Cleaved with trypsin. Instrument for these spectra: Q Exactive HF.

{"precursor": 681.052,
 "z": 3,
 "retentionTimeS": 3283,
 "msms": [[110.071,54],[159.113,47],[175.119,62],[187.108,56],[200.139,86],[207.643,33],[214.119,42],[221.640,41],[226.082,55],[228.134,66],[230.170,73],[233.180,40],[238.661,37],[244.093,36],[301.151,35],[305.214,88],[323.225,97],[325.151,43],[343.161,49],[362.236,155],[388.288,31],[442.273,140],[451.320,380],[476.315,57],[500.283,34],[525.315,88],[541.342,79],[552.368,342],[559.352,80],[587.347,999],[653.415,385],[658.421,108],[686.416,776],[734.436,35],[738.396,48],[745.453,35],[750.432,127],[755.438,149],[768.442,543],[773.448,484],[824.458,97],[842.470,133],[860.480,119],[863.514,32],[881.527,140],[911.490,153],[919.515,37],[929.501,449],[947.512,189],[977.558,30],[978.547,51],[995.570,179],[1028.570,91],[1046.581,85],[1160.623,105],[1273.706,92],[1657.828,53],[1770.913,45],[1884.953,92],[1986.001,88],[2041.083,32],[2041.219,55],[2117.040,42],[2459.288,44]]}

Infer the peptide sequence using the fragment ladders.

A precursor at m/z 681.052 with charge 3+ means a neutral mass of 2040.134 Da.

y ions, from the C-terminus, starting at water plus a proton (19.018):
y1 451.320: +432.302 = K(+304.21)
y2 552.368: +101.048 = T
y3 653.415: +101.047 = T
y4 768.442: +115.027 = D
y5 881.527: +113.085 = L/I
y6 995.570: +114.043 = N
From the final y ion to the whole peptide (MH+): 1045.57 = an open gap

The b ions, taken from the N-terminus, build up from a proton (1.007):
b1 362.236: +361.229 = G with the terminal +304.21
b3 587.347: +225.111 = maybe P + Q; order not shown
b4 686.416: +99.069 = V
b5 773.448: +87.032 = S
b6 860.480: +87.032 = S
b7 947.512: +87.032 = S
b8 1046.581: +99.069 = V
b9 1160.623: +114.042 = N
b10 1273.706: +113.083 = L/I

From these steps alone: (tmtpro)-G{225.111}VSSSVNLDTTK(tmtpro). L is written for L/I.

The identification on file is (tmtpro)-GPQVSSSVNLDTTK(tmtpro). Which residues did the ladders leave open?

225.111 = PQ (calculated 225.111)
Total: 2040.135 Da calculated, 2040.134 Da from the precursor.

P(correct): 0.99
Ions assigned:
  159.113 VS-CO internal
  187.108 VS internal
  200.139 QV-CO internal
  214.119 VN internal
  228.134 QV internal
  301.151 SVN internal
  305.214 intact tag
  343.161 NLD internal
  362.236 b1
  451.320 y1
  552.368 y2
  559.352 a3
  587.347 b3
  653.415 y3
  658.421 a4
  686.416 b4
  745.453 a5
  750.432 y4-H2O
  755.438 b5-H2O
  768.442 y4
  773.448 b5
  842.470 b6-H2O
  860.480 b6
  863.514 y5-H2O
  881.527 y5
  919.515 a7
  929.501 b7-H2O
  947.512 b7
  977.558 y6-H2O
  978.547 y6-NH3
  995.570 y6
  1028.570 b8-H2O
  1046.581 b8
  1160.623 b9
  1273.706 b10